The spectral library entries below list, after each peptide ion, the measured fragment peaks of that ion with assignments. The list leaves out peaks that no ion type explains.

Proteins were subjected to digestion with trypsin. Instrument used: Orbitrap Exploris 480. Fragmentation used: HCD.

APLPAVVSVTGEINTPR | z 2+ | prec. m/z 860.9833
1552.868 [22] (y15)
1439.786 [76] (y14)
1172.634 [85] (y11)
1073.558 [98] (y10)
986.520 [32] (y9)
887.459 [48] (y8)
786.413 [21] (y7)
367.234 [23] (internal PAVV)
268.166 [62] (internal PAV)
175.119 [89] (y1)
169.097 [100] (b2)
141.102 [44] (a2)
Match confidence: firm, 99%

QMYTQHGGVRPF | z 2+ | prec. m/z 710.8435
1161.579 [52] (y10)
998.514 [47] (y9)
897.464 [37] (y8)
769.411 [85] (y7)
702.335 [100] (precursor-NH3^2)
701.840 [52] (precursor-H2O^2)
632.351 [95] (y6)
385.210 [27] (y7^2)
263.139 [31] (y2)
260.107 [27] (b2)
242.095 [26] (b2-H2O)
232.111 [25] (a2)
136.076 [92] (imm. Y)
Match confidence: firm, 99%

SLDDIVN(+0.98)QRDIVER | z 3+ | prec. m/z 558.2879
1030.526 [2] (y8)
1013.500 [5] (y8-NH3)
736.871 [50] (y12^2)
727.867 [4] (y12-H2O^2)
679.355 [17] (y11^2)
621.843 [16] (y10^2)
565.300 [15] (y9^2)
515.767 [22] (y8^2)
458.254 [81] (y7^2)
449.742 [6] (y7-NH3^2)
449.249 [5] (y7-H2O^2)
431.177 [3] (b4)
344.145 [4] (internal LDD)
316.151 [3] (b3)
229.119 [4] (internal LD)
201.123 [21] (b2)
175.119 [14] (y1)
173.129 [100] (a2)
Match confidence: good, 95%